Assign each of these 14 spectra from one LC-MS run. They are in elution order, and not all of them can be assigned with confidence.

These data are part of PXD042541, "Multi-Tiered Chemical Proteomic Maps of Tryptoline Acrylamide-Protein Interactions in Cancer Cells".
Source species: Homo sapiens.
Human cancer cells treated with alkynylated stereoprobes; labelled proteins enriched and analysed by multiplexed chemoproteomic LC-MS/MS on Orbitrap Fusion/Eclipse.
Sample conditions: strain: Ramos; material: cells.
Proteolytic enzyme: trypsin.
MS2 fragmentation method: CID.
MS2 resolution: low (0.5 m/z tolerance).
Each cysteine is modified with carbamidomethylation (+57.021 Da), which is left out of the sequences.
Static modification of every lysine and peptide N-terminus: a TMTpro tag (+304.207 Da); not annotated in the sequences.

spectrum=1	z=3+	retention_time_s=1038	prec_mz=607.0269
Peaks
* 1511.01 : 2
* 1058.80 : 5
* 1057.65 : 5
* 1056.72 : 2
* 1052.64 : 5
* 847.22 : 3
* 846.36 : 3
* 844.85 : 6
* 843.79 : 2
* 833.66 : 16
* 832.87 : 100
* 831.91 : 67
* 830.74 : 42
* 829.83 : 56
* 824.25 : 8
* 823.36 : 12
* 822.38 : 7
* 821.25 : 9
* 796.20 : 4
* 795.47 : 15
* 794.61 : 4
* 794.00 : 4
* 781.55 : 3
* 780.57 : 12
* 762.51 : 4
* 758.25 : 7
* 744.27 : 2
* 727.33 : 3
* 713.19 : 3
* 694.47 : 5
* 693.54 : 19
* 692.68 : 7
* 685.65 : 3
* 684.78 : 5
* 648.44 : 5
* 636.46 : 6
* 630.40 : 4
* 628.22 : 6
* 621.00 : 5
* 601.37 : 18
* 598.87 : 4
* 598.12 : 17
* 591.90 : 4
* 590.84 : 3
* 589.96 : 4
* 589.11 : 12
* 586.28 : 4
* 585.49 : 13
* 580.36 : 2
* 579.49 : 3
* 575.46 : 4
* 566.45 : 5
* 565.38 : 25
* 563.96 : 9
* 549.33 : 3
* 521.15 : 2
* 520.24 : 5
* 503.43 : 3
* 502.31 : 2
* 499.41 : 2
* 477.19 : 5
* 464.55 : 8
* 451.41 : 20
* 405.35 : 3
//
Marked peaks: 565.38 -> b2 | 451.41 -> y1 | 693.54 -> y3 | 601.37 -> precursor-18^3 | 563.96 -> b4^2 | 692.68 -> y6^2 | 628.22 -> y5^2 | 694.47 -> y3 isotope | 621.00 -> b5^2 | 566.45 -> b2 isotope | 579.49 -> y2 | 499.41 -> b3^2
Candidate: MEKENQK
Posterior probability: 0.90
Calculated monoisotopic mass: 1818.0491 Da; Share of listed intensity explained: 19%; Measured neutral mass: 1818.059 Da

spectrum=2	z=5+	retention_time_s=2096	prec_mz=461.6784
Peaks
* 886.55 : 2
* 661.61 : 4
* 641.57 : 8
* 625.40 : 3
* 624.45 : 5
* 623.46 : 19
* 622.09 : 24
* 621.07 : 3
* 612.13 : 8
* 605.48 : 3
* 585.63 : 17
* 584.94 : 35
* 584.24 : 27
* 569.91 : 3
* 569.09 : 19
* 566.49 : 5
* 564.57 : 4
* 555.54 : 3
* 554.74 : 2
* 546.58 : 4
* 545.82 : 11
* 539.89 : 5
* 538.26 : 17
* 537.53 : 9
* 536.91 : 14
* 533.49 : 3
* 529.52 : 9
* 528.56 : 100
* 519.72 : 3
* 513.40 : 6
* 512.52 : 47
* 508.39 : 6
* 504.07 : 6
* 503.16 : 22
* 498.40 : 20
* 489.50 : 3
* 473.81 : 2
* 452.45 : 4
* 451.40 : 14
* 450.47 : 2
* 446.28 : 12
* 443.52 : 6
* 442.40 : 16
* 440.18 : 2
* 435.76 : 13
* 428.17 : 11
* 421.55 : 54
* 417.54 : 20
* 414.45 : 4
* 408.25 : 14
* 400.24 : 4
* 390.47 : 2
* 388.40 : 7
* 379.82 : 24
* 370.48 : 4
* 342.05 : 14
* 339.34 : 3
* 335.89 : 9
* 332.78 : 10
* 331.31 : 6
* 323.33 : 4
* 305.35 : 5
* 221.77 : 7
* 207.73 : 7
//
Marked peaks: 528.56 -> y4^2 | 512.52 -> b6^2 | 584.94 -> y5^2 | 584.24 -> y10^3 | 379.82 -> b7^3 | 622.09 -> y11^3 | 417.54 -> b8^3 | 569.09 -> b7^2 | 623.46 -> y3 | 442.40 -> b1 | 451.40 -> y1 | 342.05 -> b6^3 | 428.17 -> y6^3 | 545.82 -> y9^3 | 537.53 -> b2-18 | 335.89 -> b3^2 | 641.57 -> y6^2 | 443.52 -> b1 isotope | 624.45 -> y3 isotope | 566.49 -> y2 | 452.45 -> y1 isotope | 555.54 -> b2 | 605.48 -> y3-18 | 886.55 -> b5
Candidate: HLDESHLLKGDK
Posterior probability: 0.99
Calculated monoisotopic mass: 2303.3419 Da; Share of listed intensity explained: 57%; Measured neutral mass: 2303.356 Da

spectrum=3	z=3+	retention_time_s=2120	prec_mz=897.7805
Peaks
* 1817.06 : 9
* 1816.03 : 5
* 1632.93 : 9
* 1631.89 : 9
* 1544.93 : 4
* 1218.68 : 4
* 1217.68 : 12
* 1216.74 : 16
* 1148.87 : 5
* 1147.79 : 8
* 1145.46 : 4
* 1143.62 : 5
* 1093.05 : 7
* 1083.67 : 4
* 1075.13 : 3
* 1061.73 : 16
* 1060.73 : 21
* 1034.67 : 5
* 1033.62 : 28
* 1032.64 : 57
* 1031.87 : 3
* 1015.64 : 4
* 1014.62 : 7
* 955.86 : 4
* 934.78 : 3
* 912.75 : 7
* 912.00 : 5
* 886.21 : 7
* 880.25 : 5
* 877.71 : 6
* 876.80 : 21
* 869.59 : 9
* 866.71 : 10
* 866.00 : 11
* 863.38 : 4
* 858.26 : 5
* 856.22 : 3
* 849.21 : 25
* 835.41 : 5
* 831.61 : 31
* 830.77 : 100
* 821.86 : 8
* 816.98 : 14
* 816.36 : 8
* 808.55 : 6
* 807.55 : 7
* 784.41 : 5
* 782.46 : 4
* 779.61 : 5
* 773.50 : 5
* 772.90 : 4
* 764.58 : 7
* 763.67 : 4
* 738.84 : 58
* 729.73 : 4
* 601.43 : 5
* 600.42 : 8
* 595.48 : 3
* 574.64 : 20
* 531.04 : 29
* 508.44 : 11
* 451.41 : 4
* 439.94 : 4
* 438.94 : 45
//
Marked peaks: 830.77 -> y14^2 | 738.84 -> y12^2 | 1032.64 -> b7 | 438.94 -> y6^2 | 531.04 -> y8^2 | 1033.62 -> b7 isotope | 1060.73 -> y8 | 876.80 -> y6 | 574.64 -> y9^2 | 1216.74 -> b9 | 1061.73 -> y8 isotope | 1217.68 -> b9 isotope | 508.44 -> y2 | 869.59 -> b6 | 1631.89 -> b13 | 1632.93 -> b13 isotope | 821.86 -> y14-18^2 | 1147.79 -> y9 | 1014.62 -> b7-18 | 807.55 -> b13-18^2 | 877.71 -> y6 isotope | 1148.87 -> y9 isotope | 779.61 -> y5 | 1816.03 -> b15 | 451.41 -> y1 | 955.86 -> y16^2 | 782.46 -> b5 | 1015.64 -> b7-18 isotope | 1083.67 -> b19-18^2 | 595.48 -> y3 | 856.22 -> b14-18^2
Candidate: STDSSSYPSPCASPSPPSSGK
Posterior probability: 0.99
Calculated monoisotopic mass: 2690.2991 Da; Share of listed intensity explained: 70%; Measured neutral mass: 2690.320 Da

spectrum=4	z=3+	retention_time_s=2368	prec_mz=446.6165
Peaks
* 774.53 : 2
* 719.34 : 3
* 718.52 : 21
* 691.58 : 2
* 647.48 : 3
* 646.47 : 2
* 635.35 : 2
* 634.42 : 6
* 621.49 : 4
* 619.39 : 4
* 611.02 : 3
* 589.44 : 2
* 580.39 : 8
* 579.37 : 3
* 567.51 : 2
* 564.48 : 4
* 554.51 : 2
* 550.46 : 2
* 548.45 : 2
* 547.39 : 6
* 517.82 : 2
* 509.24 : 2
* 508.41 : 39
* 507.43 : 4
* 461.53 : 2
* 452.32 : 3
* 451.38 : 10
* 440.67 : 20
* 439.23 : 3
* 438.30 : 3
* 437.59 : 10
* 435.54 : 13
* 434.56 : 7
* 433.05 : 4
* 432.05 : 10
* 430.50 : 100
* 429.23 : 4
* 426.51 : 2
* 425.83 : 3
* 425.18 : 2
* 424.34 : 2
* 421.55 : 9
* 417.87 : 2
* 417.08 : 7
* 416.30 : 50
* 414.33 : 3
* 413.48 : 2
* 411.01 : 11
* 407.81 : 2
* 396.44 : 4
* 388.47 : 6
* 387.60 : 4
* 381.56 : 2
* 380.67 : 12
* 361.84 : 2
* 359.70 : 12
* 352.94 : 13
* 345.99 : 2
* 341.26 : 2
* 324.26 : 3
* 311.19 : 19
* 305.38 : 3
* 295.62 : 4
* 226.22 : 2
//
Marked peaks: 718.52 -> y4 | 440.67 -> precursor-18^3 | 435.54 -> b6-18^2 | 359.70 -> y4^2 or b4^2 | 451.38 -> y1 | 621.49 -> y3 | 564.48 -> y2 | 719.34 -> y4 isotope | 452.32 -> y1 isotope | 774.53 -> b5
Candidate: SIDPGLK
Posterior probability: 0.60
Other contenders: SLDPGLK (prob. 0.35)
The I/L forms fit the peaks equally well.
Measured neutral mass: 1336.828 Da

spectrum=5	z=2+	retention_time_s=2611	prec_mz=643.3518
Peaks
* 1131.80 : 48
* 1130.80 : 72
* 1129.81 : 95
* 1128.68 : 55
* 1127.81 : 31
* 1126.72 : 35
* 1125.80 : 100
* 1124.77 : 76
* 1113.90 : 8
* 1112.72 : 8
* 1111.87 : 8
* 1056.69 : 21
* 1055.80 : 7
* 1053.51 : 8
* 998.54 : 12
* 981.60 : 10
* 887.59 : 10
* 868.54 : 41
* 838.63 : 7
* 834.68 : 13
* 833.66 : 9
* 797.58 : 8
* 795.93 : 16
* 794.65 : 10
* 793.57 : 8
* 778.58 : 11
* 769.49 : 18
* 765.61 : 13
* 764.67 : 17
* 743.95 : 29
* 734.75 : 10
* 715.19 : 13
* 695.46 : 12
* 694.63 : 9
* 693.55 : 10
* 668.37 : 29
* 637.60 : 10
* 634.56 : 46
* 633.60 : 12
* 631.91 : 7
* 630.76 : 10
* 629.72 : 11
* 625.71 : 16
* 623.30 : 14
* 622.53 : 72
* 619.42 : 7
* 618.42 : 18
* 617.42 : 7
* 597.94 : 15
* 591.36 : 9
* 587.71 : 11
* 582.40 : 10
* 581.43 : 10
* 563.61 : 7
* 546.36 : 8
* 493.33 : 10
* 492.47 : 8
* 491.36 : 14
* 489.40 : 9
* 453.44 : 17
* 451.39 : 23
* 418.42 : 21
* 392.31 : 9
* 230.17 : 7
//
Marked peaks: 634.56 -> precursor-18^2 | 868.54 -> y7 | 668.37 -> y5 | 418.42 -> b1 | 618.42 -> b3 | 491.36 -> y4-17 | 998.54 -> b6 | 778.58 -> b4 | 489.40 -> b2 | 797.58 -> y6 | 619.42 -> b3 isotope
Candidate: LAECYGLR
Posterior probability: 0.90
Calculated monoisotopic mass: 1284.6821 Da; Share of listed intensity explained: 17%; Measured neutral mass: 1284.689 Da

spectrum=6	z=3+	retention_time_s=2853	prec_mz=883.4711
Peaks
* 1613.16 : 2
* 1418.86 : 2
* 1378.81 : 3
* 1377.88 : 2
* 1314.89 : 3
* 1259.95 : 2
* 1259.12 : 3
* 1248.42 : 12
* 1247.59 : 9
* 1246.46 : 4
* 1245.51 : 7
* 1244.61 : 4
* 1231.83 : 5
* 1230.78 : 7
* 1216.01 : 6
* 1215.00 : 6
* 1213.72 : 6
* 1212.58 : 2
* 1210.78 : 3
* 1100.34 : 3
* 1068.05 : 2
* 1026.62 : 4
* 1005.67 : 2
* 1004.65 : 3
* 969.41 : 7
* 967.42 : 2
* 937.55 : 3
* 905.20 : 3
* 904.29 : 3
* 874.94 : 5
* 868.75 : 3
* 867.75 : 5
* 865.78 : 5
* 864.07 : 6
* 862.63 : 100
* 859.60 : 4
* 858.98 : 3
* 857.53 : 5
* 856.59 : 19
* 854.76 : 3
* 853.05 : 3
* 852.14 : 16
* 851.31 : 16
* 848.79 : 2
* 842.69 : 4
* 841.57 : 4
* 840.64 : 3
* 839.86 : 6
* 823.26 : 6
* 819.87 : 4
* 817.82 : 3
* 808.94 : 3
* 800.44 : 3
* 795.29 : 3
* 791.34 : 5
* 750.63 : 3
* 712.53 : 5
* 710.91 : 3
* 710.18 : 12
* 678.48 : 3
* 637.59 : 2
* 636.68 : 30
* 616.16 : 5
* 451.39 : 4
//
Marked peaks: 636.68 -> b6^2 | 710.18 -> b7^2 | 1230.78 -> y7 | 823.26 -> b9^2 | 1231.83 -> y7 isotope | 712.53 -> y3 | 865.78 -> b3 | 616.16 -> y7^2 | 841.57 -> y4 | 451.39 -> y1 | 1004.65 -> y5 | 1418.86 -> b7 | 1377.88 -> y8
Candidate: KAGYQDM(ox)PEYENFK
Posterior probability: 0.99
Calculated monoisotopic mass: 2647.3774 Da; Share of listed intensity explained: 21%; Measured neutral mass: 2647.391 Da

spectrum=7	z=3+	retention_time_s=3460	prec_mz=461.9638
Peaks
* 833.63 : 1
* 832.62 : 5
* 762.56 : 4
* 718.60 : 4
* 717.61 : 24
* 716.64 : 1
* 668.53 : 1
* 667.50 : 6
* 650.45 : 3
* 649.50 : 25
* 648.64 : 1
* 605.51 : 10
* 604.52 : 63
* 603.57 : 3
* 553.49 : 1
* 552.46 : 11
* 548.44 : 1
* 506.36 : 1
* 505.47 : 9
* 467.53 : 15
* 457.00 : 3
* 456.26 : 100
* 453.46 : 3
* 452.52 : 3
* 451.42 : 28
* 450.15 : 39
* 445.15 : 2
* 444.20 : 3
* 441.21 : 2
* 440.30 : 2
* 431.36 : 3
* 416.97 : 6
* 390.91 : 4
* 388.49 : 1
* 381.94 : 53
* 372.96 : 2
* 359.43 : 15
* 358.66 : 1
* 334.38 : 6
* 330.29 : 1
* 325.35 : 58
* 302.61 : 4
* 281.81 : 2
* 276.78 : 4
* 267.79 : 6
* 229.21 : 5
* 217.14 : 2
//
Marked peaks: 456.26 -> precursor-18^3 | 604.52 -> b3 | 381.94 -> y4-18^2 | 451.42 -> y1 | 649.50 -> y3-18 | 717.61 -> b4 | 359.43 -> b4^2 | 467.53 -> b6^2 | 552.46 -> y2 | 605.51 -> b3 isotope | 505.47 -> b2 | 667.50 -> y3 | 416.97 -> b5^2 | 334.38 -> y3^2 | 832.62 -> b5 | 390.91 -> y4^2 | 762.56 -> y4-18 | 718.60 -> b4 isotope | 276.78 -> y2^2 | 452.52 -> y1 isotope | 431.36 -> y5-18^2 | 553.49 -> y2 isotope | 668.53 -> y3 isotope | 506.36 -> b2 isotope | 833.63 -> b5 isotope
Candidate: SLVLDTK
Posterior probability: 0.99
Calculated monoisotopic mass: 1382.8630 Da; Share of listed intensity explained: 74%; Measured neutral mass: 1382.870 Da

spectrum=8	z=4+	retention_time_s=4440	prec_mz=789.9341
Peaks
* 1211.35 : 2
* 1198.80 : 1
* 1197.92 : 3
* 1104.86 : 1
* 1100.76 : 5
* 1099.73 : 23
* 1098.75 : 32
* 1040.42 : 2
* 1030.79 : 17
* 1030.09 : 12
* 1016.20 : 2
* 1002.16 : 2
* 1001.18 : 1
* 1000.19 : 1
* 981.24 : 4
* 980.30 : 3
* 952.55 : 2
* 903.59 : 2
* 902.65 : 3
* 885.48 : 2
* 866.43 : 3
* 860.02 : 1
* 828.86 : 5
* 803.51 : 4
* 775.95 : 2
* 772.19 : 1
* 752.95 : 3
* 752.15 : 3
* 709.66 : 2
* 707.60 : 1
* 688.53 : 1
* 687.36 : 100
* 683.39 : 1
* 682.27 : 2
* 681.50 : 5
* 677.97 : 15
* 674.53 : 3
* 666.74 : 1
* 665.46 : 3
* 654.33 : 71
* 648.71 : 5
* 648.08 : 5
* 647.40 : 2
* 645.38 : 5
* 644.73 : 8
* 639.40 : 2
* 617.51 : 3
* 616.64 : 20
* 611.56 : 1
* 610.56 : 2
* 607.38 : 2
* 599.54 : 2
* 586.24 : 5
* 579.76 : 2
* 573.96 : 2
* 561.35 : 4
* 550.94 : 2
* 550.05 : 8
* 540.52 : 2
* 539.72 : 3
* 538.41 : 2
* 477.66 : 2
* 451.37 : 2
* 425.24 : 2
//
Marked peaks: 687.36 -> b12^3 | 654.33 -> b11^3 | 1098.75 -> y10 | 1099.73 -> y10 isotope | 1030.09 -> b12^2 | 550.05 -> y10^2 | 561.35 -> y5 | 803.51 -> y7 | 1197.92 -> y11 | 902.65 -> y8 | 674.53 -> y6 | 665.46 -> b6^2 | 599.54 -> y11^2 | 903.59 -> y8 isotope | 1198.80 -> y11 isotope
Candidate: KPEDNHTQCQLVPVVEIGISER
Posterior probability: 0.99
Calculated monoisotopic mass: 3155.6894 Da; Share of listed intensity explained: 61%; Measured neutral mass: 3155.707 Da

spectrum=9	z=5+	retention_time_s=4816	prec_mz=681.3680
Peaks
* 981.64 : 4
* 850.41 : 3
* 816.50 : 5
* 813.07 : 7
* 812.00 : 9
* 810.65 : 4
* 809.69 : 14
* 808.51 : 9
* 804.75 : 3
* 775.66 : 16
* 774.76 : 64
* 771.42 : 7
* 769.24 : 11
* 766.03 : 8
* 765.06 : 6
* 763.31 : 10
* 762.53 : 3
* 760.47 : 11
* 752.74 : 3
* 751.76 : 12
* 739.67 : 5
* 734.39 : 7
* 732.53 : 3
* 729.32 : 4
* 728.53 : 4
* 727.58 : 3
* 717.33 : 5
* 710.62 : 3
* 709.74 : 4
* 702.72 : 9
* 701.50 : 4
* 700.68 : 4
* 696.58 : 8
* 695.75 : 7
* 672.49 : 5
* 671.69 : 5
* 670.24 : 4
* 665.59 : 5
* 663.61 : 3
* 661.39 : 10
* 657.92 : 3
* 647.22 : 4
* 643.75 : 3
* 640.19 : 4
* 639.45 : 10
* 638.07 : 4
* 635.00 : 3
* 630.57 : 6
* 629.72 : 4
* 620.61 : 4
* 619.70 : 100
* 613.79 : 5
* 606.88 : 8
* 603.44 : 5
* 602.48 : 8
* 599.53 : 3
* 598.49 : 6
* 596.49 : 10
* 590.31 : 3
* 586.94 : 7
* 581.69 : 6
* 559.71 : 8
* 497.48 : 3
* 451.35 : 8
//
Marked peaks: 619.70 -> y13^3 | 774.76 -> b12^2 | 809.69 -> y11^2 | 639.45 -> y8^2 | 808.51 -> y18^3 | 451.35 -> y1 | 602.48 -> b3 | 598.49 -> y2 | 727.58 -> y3 | 599.53 -> y2 isotope
Candidate: ALLGSYAHSVEDTHVQIGQVHEEFK
Posterior probability: 0.99
Calculated monoisotopic mass: 3401.7865 Da; Share of listed intensity explained: 42%; Measured neutral mass: 3401.804 Da

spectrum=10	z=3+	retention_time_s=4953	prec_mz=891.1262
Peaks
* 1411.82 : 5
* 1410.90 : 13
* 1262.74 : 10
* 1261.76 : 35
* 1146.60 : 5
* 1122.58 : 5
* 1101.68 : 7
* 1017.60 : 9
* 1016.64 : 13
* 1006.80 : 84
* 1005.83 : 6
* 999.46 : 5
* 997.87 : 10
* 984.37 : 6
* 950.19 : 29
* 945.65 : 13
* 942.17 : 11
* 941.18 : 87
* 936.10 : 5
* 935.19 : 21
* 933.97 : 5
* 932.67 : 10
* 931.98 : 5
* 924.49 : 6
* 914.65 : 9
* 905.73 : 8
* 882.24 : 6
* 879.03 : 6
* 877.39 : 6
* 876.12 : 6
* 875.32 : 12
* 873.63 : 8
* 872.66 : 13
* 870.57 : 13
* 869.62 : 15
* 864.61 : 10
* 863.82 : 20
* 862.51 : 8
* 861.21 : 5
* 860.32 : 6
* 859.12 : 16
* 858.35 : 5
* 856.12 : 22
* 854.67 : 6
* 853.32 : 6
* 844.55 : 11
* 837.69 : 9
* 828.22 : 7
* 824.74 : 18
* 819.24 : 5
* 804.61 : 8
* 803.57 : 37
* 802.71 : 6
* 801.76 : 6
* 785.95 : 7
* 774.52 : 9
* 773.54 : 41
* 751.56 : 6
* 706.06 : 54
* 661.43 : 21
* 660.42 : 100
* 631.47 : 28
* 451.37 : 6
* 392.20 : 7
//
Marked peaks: 660.42 -> y6 | 941.18 -> b16-18^2 | 1006.80 -> b17^2 | 706.06 -> y14^2 | 773.54 -> y7 | 803.57 -> b5 | 1261.76 -> b9 | 950.19 -> b16^2 | 631.47 -> b9^2 | 935.19 -> y18^2 | 661.43 -> y6 isotope | 863.82 -> b14^2 | 945.65 -> y9 | 872.66 -> b6-18 | 1016.64 -> y10 | 1410.90 -> y14 | 844.55 -> y8 | 997.87 -> b17-18^2 | 1262.74 -> b9 isotope | 774.52 -> y7 isotope | 1017.60 -> y10 isotope | 914.65 -> b15^2 | 804.61 -> b5 isotope | 905.73 -> b15-18^2 | 1101.68 -> b8 | 785.95 -> y15^2 | 392.20 -> b1 | 1411.82 -> y14 isotope
Candidate: SPTNVSPNCPPAEATALPFSGPR
Posterior probability: 0.90
Calculated monoisotopic mass: 2670.3396 Da; Share of listed intensity explained: 71%; Measured neutral mass: 2670.357 Da

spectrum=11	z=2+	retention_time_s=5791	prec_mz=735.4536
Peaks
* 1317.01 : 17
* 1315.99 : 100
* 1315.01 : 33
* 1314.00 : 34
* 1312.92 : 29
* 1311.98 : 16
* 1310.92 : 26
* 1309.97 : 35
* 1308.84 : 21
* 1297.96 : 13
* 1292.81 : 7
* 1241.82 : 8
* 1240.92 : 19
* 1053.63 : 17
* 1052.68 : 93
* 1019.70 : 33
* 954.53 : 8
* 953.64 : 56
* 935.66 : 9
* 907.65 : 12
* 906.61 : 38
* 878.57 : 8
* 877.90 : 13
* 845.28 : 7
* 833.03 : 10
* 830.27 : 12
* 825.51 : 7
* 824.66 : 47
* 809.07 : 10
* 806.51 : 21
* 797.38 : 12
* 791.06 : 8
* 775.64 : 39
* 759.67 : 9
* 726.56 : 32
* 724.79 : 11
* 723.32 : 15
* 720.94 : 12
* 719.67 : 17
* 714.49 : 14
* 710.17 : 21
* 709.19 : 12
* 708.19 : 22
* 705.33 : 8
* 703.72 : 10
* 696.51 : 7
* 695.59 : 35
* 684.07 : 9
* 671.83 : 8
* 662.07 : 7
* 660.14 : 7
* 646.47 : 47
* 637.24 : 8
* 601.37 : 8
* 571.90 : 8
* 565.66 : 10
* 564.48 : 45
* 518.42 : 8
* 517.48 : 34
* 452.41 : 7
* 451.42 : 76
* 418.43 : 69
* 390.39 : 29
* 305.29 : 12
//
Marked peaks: 1052.68 -> y6 | 451.42 -> y1 | 418.43 -> b1 | 953.64 -> y5 | 824.66 -> y4 | 646.47 -> b3 | 564.48 -> y2 | 775.64 -> b4 | 906.61 -> b5 | 695.59 -> y3 | 517.48 -> b2 | 1019.70 -> b6 | 726.56 -> precursor-18^2 | 390.39 -> a1 | 1053.63 -> y6 isotope | 907.65 -> b5 isotope | 565.66 -> y2 isotope | 935.66 -> y5-18 | 878.57 -> a5 | 518.42 -> b2 isotope | 954.53 -> y5 isotope | 696.51 -> y3 isotope | 825.51 -> y4 isotope | 452.41 -> y1 isotope
Candidate: IVEEMLK
Posterior probability: 0.99
Calculated monoisotopic mass: 1468.8820 Da; Share of listed intensity explained: 53%; Measured neutral mass: 1468.893 Da

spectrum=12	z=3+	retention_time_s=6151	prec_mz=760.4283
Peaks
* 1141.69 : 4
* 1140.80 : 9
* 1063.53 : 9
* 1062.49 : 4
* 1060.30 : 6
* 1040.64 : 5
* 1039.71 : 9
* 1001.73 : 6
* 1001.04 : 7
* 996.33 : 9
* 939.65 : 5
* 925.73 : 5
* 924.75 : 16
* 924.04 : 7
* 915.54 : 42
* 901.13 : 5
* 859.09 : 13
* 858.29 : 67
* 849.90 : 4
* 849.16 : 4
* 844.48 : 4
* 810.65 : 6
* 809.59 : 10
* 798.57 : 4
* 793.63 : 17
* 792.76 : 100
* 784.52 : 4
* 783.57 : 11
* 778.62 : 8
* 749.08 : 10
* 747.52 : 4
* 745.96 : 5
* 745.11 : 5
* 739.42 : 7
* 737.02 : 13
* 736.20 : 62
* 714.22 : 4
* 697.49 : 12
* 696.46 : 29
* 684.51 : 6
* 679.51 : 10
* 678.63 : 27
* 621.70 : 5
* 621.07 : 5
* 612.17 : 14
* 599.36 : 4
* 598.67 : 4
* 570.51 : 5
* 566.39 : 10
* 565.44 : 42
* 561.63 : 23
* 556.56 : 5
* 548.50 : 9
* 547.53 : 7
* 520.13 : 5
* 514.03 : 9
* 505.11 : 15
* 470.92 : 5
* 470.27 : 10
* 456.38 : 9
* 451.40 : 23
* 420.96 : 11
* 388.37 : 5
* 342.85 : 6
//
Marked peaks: 792.76 -> b12^2 | 858.29 -> b13^2 | 736.20 -> b11^2 | 565.44 -> y2 | 696.46 -> y3 | 678.63 -> b10^2 | 561.63 -> b8-18^2 | 451.40 -> y1 | 505.11 -> b7-18^2 | 612.17 -> b9-18^2 | 697.49 -> y3 isotope | 420.96 -> b5^2 | 783.57 -> b4 | 470.27 -> b6^2 | 809.59 -> y4 | 566.39 -> y2 isotope | 749.08 -> y11^2 | 514.03 -> b7^2 | 1140.80 -> y7 | 1039.71 -> y6 | 548.50 -> y2-17 | 342.85 -> b3^2 | 684.51 -> b3 | 810.65 -> y4 isotope | 621.07 -> b9^2 | 570.51 -> b8^2 | 939.65 -> b6 | 1040.64 -> y6 isotope | 1141.69 -> y7 isotope | 798.57 -> y12^2 | 784.52 -> b4 isotope
Candidate: LEHVGVSLTDDLMNK
Posterior probability: 0.99
Calculated monoisotopic mass: 2278.2488 Da; Share of listed intensity explained: 68%; Measured neutral mass: 2278.263 Da

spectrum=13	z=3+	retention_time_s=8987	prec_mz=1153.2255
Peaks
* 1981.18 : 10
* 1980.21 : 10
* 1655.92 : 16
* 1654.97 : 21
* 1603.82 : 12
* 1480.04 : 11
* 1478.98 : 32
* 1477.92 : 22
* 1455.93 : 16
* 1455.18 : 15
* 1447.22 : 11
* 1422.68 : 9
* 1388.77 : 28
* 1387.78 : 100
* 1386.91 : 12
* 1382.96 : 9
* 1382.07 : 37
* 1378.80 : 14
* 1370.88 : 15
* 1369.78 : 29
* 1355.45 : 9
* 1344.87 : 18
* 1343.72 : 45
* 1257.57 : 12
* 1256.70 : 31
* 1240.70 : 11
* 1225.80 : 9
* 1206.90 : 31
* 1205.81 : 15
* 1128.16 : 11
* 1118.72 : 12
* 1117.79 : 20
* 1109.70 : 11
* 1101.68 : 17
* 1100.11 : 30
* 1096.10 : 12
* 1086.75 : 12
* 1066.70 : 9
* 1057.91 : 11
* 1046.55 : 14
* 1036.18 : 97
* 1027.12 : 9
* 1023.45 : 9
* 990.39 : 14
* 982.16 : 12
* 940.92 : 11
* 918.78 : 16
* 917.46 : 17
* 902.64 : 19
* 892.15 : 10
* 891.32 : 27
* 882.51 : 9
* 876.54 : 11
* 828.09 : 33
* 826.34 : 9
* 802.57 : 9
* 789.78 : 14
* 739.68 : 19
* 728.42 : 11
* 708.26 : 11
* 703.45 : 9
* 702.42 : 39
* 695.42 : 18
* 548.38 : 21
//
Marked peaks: 1387.78 -> b10 | 1036.18 -> y19^2 | 1343.72 -> y12 | 702.42 -> y6 | 828.09 -> b13^2 | 1206.90 -> b20^2 | 1256.70 -> y11 | 1369.78 -> b23-18^2 or b10-18 | 1388.77 -> b10 isotope | 1654.97 -> b13 | 902.64 -> y16^2 | 1344.87 -> y12 isotope | 917.46 -> y8 | 1101.68 -> b18^2 | 1655.92 -> b13 isotope | 1378.80 -> b23^2 | 1046.55 -> y9 | 1603.82 -> y14 | 1257.57 -> y11 isotope | 1240.70 -> b9 | 1109.70 -> y20^2 | 1027.12 -> y19-18^2 | 802.57 -> y14^2 | 703.45 -> y6 isotope | 1066.70 -> b7
Candidate: NISMNSDSSFPGISIMESPLESQPLDSDR
Posterior probability: 0.90
Calculated monoisotopic mass: 3456.6350 Da; Share of listed intensity explained: 53%; Measured neutral mass: 3456.655 Da

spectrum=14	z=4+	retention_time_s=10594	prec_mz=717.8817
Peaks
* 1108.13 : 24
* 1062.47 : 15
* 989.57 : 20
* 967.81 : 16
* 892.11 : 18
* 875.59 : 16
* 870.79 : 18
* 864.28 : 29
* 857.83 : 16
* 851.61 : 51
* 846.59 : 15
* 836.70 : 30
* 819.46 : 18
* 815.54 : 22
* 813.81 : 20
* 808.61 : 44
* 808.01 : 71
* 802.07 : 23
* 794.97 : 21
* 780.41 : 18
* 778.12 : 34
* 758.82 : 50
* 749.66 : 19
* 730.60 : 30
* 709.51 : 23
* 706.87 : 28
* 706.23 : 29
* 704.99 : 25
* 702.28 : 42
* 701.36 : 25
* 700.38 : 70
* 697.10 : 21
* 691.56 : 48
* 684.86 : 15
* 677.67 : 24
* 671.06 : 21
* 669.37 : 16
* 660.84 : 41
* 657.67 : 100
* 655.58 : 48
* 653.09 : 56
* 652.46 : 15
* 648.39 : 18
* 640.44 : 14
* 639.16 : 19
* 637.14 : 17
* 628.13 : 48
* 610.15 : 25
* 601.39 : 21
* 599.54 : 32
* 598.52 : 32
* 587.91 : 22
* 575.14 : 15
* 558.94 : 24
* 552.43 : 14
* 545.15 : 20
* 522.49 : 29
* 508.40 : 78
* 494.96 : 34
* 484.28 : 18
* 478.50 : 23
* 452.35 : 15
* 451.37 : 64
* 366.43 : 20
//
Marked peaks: 508.40 -> y2 | 808.01 -> b11^2 | 451.37 -> y1 | 758.82 -> b10^2 | 628.13 -> y10^2 | 655.58 -> y3 | 599.54 -> y9^2 | 836.70 -> b12^2 | 677.67 -> y11^2 | 709.51 -> y4-17 | 478.50 -> y7^2 | 749.66 -> b10-18^2 | 648.39 -> b3 | 452.35 -> y1 isotope
Candidate: DLDPNEVWEIVGELGDGAFGK
Posterior probability: 0.90
Calculated monoisotopic mass: 2867.4838 Da; Share of listed intensity explained: 29%; Measured neutral mass: 2867.498 Da